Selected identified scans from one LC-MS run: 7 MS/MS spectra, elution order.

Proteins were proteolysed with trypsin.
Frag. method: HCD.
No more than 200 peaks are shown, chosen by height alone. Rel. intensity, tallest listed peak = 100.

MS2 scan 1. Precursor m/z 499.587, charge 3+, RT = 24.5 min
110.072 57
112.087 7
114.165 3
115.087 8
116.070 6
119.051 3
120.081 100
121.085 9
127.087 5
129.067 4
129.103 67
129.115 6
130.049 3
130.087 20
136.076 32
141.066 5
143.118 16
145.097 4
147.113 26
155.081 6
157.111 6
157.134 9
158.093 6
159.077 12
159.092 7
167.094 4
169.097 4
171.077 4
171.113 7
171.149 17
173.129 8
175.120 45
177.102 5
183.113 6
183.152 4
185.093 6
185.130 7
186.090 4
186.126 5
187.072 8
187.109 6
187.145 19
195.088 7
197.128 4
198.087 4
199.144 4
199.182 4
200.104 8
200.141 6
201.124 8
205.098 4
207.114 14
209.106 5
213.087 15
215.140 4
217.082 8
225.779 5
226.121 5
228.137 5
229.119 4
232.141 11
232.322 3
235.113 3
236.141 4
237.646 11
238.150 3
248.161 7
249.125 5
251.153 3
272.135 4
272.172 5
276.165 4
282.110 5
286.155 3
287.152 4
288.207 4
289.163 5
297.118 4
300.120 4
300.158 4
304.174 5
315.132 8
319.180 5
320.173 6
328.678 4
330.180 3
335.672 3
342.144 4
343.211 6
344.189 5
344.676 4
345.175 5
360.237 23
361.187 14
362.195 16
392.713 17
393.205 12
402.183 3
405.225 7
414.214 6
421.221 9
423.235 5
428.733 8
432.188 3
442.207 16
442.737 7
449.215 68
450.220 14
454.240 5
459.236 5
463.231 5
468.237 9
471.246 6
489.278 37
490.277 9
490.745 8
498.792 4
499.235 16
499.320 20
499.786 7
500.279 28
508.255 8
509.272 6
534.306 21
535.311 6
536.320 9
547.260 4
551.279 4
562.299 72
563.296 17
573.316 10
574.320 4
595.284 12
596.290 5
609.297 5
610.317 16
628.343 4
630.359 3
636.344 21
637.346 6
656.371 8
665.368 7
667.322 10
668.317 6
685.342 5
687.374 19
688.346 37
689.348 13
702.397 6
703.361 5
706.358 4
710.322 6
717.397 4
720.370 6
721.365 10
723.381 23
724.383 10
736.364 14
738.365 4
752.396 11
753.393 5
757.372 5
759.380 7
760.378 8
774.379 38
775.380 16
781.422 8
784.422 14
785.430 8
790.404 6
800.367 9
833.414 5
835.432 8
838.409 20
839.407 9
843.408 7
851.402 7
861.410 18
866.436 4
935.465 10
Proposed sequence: RYELPDSFEGRK [99%]
Peak identities: 120.081 (Imm-F) | 562.299 (b4) | 449.215 (b3) | 129.103 (y1-H2O) | 774.379 (b6) | 489.278 (y4) | 136.076 (Imm-Y) | 147.113 (y1) | 723.381 (y6) | 360.237 (y3) | 636.344 (y5) | 534.306 (a4) | 130.087 (y1-NH3) | 838.409 (y7) | 861.410 (b7) | 775.380 (b6 isotope) | 362.195 (y6^2+) | 213.087 (int PD) | 450.220 (b3 isotope) | 159.077 (int EG-CO) | 935.465 (y8) | 667.322 (b11-NH3^2+) | 724.383 (y6 isotope) | 490.277 (y4 isotope) | 839.407 (y7 isotope) | 121.085 (Imm-F isotope) | 421.221 (a3) | 468.237 (y8^2+) | 187.072 (int EG) | 843.408 (b7-H2O) | 112.087 (Imm-R-NH3) | 535.311 (a4 isotope) | 185.093 (int PD-CO) | 343.211 (y3-NH3) | 637.346 (y5 isotope) | 129.115 (a1) | 320.173 (b2) | 833.414 (a7) | 282.110 (int PDS-H2O) | 706.358 (y6-NH3) | 236.141 (y4-H2O^2+) | 300.120 (int PDS) | 432.188 (b3-NH3) | 330.180 (b5^2+)

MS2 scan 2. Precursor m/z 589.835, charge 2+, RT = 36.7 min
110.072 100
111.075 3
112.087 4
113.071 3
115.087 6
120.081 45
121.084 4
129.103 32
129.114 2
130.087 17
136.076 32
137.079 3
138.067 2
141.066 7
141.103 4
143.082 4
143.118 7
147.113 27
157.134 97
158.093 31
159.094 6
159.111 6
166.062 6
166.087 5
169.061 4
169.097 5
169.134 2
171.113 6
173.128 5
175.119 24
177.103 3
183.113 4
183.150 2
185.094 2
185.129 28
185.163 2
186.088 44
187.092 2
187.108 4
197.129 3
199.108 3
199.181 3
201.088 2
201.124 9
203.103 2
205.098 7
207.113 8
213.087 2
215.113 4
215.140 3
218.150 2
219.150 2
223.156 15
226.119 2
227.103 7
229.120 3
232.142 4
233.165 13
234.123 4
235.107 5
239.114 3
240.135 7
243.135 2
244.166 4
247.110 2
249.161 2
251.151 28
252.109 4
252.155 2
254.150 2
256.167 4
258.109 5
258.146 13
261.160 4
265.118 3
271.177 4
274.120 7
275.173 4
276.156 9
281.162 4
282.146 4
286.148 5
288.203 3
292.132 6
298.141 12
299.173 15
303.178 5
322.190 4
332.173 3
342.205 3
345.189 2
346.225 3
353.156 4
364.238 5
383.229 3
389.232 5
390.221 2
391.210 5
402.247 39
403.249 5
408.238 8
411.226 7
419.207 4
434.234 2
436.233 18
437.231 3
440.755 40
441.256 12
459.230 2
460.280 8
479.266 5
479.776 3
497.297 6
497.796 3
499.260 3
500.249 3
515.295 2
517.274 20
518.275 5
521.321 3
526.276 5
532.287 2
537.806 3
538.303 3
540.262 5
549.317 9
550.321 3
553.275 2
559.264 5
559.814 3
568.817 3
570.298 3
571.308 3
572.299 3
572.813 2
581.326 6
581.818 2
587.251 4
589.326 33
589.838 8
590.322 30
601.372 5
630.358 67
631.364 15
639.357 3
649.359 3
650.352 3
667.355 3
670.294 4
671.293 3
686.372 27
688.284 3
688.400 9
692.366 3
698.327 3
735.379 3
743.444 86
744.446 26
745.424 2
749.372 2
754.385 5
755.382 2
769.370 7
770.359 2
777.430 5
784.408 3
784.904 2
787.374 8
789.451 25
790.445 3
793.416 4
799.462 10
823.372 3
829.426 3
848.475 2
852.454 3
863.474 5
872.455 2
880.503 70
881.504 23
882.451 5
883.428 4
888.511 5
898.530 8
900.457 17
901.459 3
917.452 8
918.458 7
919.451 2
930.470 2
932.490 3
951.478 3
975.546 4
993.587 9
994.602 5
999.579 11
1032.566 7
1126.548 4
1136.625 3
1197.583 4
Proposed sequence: NALHLLDVAGR [99%]
Peak identities: 110.072 (Imm-H) | 743.444 (y7) | 880.503 (y8) | 630.358 (y6) | 186.088 (b2) | 440.755 (y8^2+) | 402.247 (y4) | 158.093 (a2) | 251.151 (int LH) | 744.446 (y7 isotope) | 175.119 (y1) | 881.504 (y8 isotope) | 517.274 (y5) | 436.233 (b4) | 223.156 (int LH-CO) | 631.364 (y6 isotope) | 299.173 (b3) | 441.256 (y8^2+ isotope) | 993.587 (y9) | 201.124 (int LD-CO) | 549.317 (b5) | 589.838 (p^2+) | 408.238 (a4) | 143.118 (int VA-CO) | 497.297 (y9^2+) | 171.113 (int VA) | 581.326 (p-NH3^2+) | 159.094 (a2 isotope) | 777.430 (b7) | 479.266 (int HLLD) | 518.275 (y5 isotope) | 364.238 (int LHL) | 303.178 (y3) | 403.249 (y4 isotope) | 863.474 (y8-NH3) | 215.113 (y2-NH3) | 232.142 (y2) | 419.207 (b4-NH3) | 322.190 (int ALH) | 271.177 (a3) | 112.087 (Imm-R-NH3) | 281.162 (b3-H2O) | 282.146 (b3-NH3) | 169.061 (b2-NH3) | 342.205 (int LLD) | 521.321 (a5) | 497.796 (y9^2+ isotope) | 111.075 (Imm-H isotope) | 550.321 (b5 isotope) | 500.249 (y5-NH3) | 229.120 (int LD) | 499.260 (y5-H2O) | 252.155 (int LH isotope) | 187.092 (b2 isotope) | 129.114 (Imm-R) | 532.287 (b5-NH3)
Apparently also in the isolation window: AIAYTNHTVLPEALEK (3+), giving 147.113 (y1) | 185.129 (b2) | 256.167 (b3) | 276.156 (y2) | 460.280 (y4) | 686.372 (y6) | 799.462 (y7) | 898.530 (y8) | 999.579 (y9)

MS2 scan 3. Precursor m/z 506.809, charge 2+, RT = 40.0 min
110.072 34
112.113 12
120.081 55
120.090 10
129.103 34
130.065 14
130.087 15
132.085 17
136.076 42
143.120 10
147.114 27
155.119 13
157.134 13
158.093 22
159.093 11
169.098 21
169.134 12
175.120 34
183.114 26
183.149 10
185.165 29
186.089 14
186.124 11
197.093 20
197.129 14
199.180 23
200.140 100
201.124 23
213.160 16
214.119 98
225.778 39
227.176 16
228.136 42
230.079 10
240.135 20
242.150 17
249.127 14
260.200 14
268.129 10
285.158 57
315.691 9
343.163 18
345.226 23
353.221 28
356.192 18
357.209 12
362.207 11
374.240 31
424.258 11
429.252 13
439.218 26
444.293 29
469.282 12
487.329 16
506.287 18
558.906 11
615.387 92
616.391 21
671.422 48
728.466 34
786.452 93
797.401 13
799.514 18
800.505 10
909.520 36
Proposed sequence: VNALGALNLK [99%]
Peak identities: 214.119 (b2) | 615.387 (y6) | 285.158 (b3) | 728.466 (y7) | 129.103 (y1-H2O) | 374.240 (y3) | 147.114 (y1) | 616.391 (y6 isotope) | 197.093 (b2-NH3) | 799.514 (y8) | 242.150 (int ALG) | 487.329 (y4) | 130.087 (y1-NH3) | 260.200 (y2) | 357.209 (y3-NH3) | 186.124 (a2) | 268.129 (b3-NH3)

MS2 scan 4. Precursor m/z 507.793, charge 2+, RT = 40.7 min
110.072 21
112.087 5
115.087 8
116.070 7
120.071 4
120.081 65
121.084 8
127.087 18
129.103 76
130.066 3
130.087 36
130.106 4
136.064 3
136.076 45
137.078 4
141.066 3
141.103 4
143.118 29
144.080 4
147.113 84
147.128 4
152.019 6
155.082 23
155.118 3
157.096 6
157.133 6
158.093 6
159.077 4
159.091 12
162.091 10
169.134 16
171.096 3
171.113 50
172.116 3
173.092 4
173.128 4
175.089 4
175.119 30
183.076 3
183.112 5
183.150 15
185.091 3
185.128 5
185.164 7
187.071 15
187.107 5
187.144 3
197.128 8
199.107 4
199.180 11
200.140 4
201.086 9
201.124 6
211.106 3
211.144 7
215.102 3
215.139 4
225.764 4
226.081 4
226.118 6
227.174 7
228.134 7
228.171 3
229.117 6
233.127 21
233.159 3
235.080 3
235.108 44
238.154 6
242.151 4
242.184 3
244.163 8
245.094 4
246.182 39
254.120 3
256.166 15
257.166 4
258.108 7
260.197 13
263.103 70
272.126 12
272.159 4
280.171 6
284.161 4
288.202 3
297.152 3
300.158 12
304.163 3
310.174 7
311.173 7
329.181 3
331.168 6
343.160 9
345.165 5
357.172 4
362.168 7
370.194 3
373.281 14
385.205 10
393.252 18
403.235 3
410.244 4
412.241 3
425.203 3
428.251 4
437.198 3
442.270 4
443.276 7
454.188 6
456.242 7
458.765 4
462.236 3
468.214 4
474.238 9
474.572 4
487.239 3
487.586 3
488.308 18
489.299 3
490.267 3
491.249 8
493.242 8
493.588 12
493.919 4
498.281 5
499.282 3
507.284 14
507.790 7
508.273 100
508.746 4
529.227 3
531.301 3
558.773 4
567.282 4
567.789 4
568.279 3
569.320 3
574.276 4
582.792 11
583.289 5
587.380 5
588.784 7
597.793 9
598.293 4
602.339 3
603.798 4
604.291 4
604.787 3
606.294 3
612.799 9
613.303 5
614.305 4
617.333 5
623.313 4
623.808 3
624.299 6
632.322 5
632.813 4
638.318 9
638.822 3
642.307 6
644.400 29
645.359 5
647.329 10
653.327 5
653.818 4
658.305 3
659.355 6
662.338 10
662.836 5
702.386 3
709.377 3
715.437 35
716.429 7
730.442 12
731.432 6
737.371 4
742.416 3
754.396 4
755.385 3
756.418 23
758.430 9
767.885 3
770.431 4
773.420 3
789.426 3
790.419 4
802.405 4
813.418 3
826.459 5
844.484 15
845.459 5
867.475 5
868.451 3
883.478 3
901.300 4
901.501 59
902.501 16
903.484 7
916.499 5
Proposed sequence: LGEAGVDLLK [99%]
Peak identities: 147.113 (y1) | 129.103 (y1-H2O) | 901.501 (y9) | 171.113 (b2) | 130.087 (y1-NH3) | 715.437 (y7) | 644.400 (y6) | 143.118 (a2) | 488.308 (y4) | 902.501 (y9 isotope) | 844.484 (y8) | 373.281 (y3) | 260.197 (y2) | 272.126 (int GVD) | 300.158 (b3) | 343.160 (int AGVD) | 258.108 (int GEA) | 228.134 (int AGV) | 642.307 (b7) | 624.299 (b7-H2O) | 587.380 (y5) | 130.106 (y1-H2O isotope) | 272.159 (a3) | 172.116 (b2 isotope)

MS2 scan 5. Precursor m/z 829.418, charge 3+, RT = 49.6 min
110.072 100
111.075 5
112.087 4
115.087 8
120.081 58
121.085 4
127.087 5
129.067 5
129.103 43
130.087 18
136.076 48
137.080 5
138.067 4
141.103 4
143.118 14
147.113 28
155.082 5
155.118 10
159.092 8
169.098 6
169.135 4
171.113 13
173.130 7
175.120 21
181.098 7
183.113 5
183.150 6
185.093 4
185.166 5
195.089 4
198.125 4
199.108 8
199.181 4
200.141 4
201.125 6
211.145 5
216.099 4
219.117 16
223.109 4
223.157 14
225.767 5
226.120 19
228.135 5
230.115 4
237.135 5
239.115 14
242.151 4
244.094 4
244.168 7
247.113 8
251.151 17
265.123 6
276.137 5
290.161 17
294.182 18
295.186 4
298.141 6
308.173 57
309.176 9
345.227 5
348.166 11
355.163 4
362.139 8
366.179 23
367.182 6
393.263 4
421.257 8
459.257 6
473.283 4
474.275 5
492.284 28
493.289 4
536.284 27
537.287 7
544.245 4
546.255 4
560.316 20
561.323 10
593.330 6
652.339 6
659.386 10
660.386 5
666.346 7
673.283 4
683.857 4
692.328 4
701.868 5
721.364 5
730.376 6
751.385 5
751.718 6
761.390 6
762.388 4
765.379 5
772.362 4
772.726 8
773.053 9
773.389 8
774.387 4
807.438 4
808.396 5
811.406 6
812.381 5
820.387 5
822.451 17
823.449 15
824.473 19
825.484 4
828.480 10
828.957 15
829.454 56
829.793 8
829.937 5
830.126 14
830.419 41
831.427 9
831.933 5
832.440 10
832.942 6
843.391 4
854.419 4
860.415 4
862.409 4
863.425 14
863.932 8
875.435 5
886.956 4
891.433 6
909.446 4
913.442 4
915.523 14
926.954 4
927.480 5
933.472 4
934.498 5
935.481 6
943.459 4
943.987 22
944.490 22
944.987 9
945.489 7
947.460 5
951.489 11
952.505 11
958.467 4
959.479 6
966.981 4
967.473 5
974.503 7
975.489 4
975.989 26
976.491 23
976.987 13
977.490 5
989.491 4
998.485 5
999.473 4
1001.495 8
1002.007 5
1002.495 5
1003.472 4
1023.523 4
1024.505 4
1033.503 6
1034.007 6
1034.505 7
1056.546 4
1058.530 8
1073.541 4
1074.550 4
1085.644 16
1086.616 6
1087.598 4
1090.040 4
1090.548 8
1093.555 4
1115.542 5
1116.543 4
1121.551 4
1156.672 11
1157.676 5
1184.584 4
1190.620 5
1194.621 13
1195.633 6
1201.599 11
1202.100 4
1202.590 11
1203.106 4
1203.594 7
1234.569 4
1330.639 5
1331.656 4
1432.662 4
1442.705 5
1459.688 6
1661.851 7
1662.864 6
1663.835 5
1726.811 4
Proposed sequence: AVHLDPQPFDM[Oxidation]ERDLLTPTFK [90%]
Peak identities: 110.072 (Imm-H) | 120.081 (Imm-F) | 308.173 (b3) | 129.103 (y1-H2O) | 147.113 (y1) | 492.284 (y4) | 536.284 (b5) | 975.989 (y16^2+) | 366.179 (int HLD) | 976.491 (y16^2+ isotope) | 943.987 (y16-CH4SO^2+) | 944.490 (y16-CH4SO^2+ isotope) | 130.087 (y1-NH3) | 294.182 (y2) | 290.161 (b3-H2O) | 863.425 (y14^2+) | 143.118 (a2) | 171.113 (b2) | 976.987 (y16^2+ 2nd isotope) | 832.440 (y14-CH4SO^2+ 2nd isotope) | 309.176 (b3 isotope) | 944.987 (y16-CH4SO^2+ 2nd isotope) | 831.427 (y14-CH4SO^2+) | 863.932 (y14^2+ isotope) | 421.257 (b4) | 1001.495 (y17-CH4SO^2+) | 1090.548 (y18^2+ isotope) | 945.489 (y16-CH4SO^2+ 3rd isotope) | 1661.851 (y14-CH4SO) | 537.287 (b5 isotope) | 1034.505 (y17^2+ 2nd isotope) | 459.257 (y8-NH3^2+) | 761.390 (b7) | 367.182 (int HLD isotope) | 832.942 (y14-CH4SO^2+ 3rd isotope) | 1662.864 (y14-CH4SO isotope) | 1033.503 (y17^2+) | 1034.007 (y17^2+ isotope) | 593.330 (y5) | 474.275 (y4-H2O) | 831.933 (y14-CH4SO^2+ isotope) | 967.473 (y16-NH3^2+) | 947.460 (b16^2+) | 977.490 (y16^2+ 3rd isotope) | 111.075 (Imm-H isotope) | 683.857 (y11^2+) | 121.085 (Imm-F isotope) | 1090.040 (y18^2+) | 762.388 (b7 isotope) | 493.289 (y4 isotope) | 1024.505 (y17-H2O^2+) | 393.263 (a4) | 112.087 (Imm-R-NH3) | 966.981 (y16-H2O^2+) | 854.419 (y14-H2O^2+) | 295.186 (y2 isotope)

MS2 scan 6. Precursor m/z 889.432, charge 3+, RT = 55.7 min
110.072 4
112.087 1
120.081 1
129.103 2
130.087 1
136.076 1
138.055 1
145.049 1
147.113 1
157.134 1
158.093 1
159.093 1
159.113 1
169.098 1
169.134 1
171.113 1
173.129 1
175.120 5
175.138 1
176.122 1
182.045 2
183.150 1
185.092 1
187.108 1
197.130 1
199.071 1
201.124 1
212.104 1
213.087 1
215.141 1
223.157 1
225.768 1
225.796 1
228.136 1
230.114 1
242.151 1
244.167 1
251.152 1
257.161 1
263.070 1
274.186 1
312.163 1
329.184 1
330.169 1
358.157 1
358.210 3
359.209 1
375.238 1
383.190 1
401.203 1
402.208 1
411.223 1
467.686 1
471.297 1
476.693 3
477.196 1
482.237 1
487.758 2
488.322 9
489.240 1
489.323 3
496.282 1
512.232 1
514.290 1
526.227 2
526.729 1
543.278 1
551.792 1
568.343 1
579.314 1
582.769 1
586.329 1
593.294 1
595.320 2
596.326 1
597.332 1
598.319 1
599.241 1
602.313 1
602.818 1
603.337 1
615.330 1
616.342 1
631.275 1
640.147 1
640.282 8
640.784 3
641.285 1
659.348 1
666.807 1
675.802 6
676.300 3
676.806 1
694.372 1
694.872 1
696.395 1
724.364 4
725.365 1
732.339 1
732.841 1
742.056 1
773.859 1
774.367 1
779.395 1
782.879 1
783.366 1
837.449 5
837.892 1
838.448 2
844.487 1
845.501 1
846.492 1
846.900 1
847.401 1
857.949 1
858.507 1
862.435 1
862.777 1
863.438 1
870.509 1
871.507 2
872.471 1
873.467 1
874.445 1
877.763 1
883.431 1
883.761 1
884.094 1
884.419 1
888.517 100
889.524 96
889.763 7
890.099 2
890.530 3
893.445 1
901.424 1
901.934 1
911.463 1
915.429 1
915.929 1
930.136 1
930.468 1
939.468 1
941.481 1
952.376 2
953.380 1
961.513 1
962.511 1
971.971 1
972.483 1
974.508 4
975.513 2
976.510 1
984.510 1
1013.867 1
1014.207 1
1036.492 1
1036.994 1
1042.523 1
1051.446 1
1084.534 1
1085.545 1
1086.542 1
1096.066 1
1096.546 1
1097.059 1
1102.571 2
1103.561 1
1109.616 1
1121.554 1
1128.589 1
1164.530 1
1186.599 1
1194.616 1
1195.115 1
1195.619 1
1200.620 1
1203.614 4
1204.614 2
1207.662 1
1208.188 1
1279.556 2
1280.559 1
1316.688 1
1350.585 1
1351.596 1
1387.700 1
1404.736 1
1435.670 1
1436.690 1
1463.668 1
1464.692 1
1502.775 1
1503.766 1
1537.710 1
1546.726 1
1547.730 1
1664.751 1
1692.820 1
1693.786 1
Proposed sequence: [Gln->pyro-Glu]-QESDRHTDVLDAITQHLEIGSYR [99%]
Peak identities: 640.282 (b11^2+) | 675.802 (b12^2+) | 175.120 (y1) | 837.449 (y7) | 974.508 (y8) | 110.072 (Imm-H) | 724.364 (y6) | 1203.614 (y10) | 640.784 (b11^2+ isotope) | 476.693 (b8^2+) | 676.300 (b12^2+ isotope) | 1279.556 (b11) | 526.227 (b9^2+) | 487.758 (y8^2+) | 595.320 (y5) | 975.513 (y8 isotope) | 952.376 (b8) | 1204.614 (y10 isotope) | 1102.571 (y9) | 838.448 (y7 isotope) | 883.761 (p-H2O^3+ isotope) | 136.076 (Imm-Y) | 1350.585 (b12) | 482.237 (y4) | 773.859 (b14-H2O^2+) | 401.203 (int DAIT) | 694.372 (y12^2+) | 602.313 (y10^2+) | 915.429 (b16^2+) | 1463.668 (b13) | 725.365 (y6 isotope) | 1280.559 (b11 isotope) | 774.367 (b14-H2O^2+ isotope) | 732.339 (b13^2+) | 883.431 (p-H2O^3+) | 1036.492 (b18^2+) | 477.196 (b8^2+ isotope) | 1351.596 (b12 isotope) | 526.729 (b9^2+ isotope) | 1085.545 (y9-NH3) | 1036.994 (b18^2+ isotope) | 543.278 (y9-NH3^2+) | 1051.446 (b9) | 1502.775 (y13) | 846.900 (b15^2+) | 582.769 (b10^2+) | 1316.688 (y11) | 215.141 (int IT) | 1546.726 (b14-H2O) | 694.872 (y12^2+ isotope) | 158.093 (y1-NH3) | 953.380 (b8 isotope) | 641.285 (b11^2+ 2nd isotope) | 631.275 (b11-H2O^2+) | 599.241 (b5) | 884.094 (p-H2O^3+ 2nd isotope) | 915.929 (b16^2+ isotope) | 197.130 (int IT-H2O) | 1164.530 (b10) | 1186.599 (y10-NH3) | 847.401 (b15^2+ isotope) | 971.971 (b17^2+) | 213.087 (a2) | 732.841 (b13^2+ isotope) | 676.806 (b12^2+ 2nd isotope) | 251.152 (int HL) | 212.104 (int TQ-H2O) | 230.114 (int TQ) | 223.157 (int HL-CO) | 1503.766 (y13 isotope) | 1086.542 (y9-NH3 isotope) | 602.818 (y10^2+ isotope) | 402.208 (int DAIT isotope) | 112.087 (Imm-R-NH3) | 171.113 (int IG) | 467.686 (b8-H2O^2+) | 837.892 (b15-H2O^2+) | 976.510 (y8 2nd isotope) | 176.122 (y1 isotope) | 551.792 (y9^2+) | 596.326 (y5 isotope) | 1547.730 (b14-H2O isotope)

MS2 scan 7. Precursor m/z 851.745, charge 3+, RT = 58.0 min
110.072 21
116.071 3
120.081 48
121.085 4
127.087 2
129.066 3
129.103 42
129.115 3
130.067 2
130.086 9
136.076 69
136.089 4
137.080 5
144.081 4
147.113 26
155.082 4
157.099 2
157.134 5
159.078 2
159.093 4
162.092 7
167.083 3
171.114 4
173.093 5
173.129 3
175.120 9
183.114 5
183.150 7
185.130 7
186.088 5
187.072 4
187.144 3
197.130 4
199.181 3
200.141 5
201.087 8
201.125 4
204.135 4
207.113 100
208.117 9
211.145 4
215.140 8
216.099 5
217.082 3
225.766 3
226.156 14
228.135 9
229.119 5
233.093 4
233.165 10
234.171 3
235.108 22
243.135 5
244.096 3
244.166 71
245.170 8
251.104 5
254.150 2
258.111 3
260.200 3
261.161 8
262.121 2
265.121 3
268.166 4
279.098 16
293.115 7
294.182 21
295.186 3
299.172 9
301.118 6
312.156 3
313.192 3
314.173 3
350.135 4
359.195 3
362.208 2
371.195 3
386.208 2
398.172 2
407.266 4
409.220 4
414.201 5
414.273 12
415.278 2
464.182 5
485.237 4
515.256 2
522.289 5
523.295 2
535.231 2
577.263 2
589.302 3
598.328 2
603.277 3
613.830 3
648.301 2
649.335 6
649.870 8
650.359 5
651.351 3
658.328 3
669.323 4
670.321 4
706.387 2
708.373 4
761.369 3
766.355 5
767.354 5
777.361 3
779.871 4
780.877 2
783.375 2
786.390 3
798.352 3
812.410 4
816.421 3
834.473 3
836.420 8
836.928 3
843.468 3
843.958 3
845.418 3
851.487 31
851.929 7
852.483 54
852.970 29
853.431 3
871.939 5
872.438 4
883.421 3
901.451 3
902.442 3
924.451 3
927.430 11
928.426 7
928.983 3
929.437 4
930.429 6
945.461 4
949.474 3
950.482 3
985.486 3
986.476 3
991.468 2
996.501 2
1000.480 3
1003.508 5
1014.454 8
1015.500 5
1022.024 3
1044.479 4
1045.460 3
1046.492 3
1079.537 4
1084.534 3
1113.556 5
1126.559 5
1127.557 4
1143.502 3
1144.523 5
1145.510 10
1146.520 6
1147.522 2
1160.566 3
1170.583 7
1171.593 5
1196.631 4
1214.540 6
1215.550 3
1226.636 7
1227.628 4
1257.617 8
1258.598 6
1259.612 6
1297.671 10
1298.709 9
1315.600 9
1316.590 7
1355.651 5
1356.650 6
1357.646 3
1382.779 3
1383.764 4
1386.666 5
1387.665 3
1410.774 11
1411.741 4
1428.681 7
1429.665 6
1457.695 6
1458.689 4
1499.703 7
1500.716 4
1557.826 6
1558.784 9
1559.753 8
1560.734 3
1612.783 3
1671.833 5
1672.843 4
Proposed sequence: SFYDANLALTAESPKFEFYDPK [99%]
Peak identities: 207.113 (a2) | 244.166 (y2) | 136.076 (Imm-Y) | 120.081 (Imm-F) | 129.103 (y1-H2O) | 147.113 (y1) | 235.108 (b2) | 279.098 (int YD) | 226.156 (y2-H2O) | 927.430 (y7-H2O) | 228.135 (int NL) | 208.117 (a2 isotope) | 130.086 (y1-NH3) | 299.172 (int ANL) | 201.087 (int AE) | 245.170 (y2 isotope) | 836.420 (y14^2+) | 1257.617 (y10) | 215.140 (int LT) | 1170.583 (y9) | 928.426 (y7-H2O isotope) | 185.130 (int LA) | 301.118 (int DAN) | 1457.695 (y12) | 649.335 (int PKFEF) | 251.104 (int YD-CO) | 200.141 (int NL-CO) | 414.201 (int DANL) | 137.080 (Imm-Y isotope) | 157.134 (int LA-CO) | 1386.666 (y11) | 871.939 (y15^2+) | 464.182 (int YDAN) | 173.093 (int TA) | 1171.593 (y9 isotope) | 186.088 (int AN) | 1671.833 (y14) | 1458.689 (y12 isotope) | 872.438 (y15^2+ isotope) | 121.085 (Imm-F isotope) | 1672.843 (y14 isotope) | 779.871 (y13^2+) | 929.437 (y7-H2O 2nd isotope) | 350.135 (int YDA) | 197.130 (int LT-H2O) | 187.072 (int DA) | 669.323 (y5) | 155.082 (int TA-H2O) | 217.082 (int ES) | 836.928 (y14^2+ isotope) | 1387.665 (y11 isotope) | 187.144 (int LT-CO) | 359.195 (y3) | 159.078 (int DA-CO) | 398.172 (b3)